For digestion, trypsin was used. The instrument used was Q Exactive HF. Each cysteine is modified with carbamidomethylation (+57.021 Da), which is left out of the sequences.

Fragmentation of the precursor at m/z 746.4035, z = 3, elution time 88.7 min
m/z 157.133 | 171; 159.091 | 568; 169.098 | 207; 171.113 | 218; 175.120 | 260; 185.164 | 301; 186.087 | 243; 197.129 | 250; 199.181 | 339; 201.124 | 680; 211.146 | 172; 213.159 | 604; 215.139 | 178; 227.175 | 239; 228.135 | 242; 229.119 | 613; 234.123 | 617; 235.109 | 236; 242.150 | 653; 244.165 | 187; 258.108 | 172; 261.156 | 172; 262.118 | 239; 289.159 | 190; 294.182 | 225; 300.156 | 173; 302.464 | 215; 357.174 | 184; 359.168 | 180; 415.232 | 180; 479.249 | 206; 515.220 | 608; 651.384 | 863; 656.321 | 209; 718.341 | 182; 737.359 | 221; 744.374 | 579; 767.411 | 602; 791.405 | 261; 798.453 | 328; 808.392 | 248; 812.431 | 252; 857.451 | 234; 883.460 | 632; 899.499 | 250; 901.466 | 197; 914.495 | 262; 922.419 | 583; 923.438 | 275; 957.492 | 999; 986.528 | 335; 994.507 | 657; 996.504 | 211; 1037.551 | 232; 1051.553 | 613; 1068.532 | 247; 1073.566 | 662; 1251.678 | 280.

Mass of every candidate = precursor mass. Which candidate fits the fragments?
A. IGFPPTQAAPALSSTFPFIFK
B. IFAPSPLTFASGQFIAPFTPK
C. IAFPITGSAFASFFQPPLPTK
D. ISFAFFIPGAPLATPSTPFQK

The peptide is IGFPPTQAAPALSSTFPFIFK (A).

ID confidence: almost certain
Interpreted peaks: 651.384 is y_5, 1073.566 is y_9, 883.460 is b_9, 1051.553 is b_11, 986.528 is y_8, 798.453 is y_6, 1251.678 is b_13, 812.431 is b_8, 899.499 is y_7, 294.182 is y_2, 171.113 is b_2, 415.232 is b_4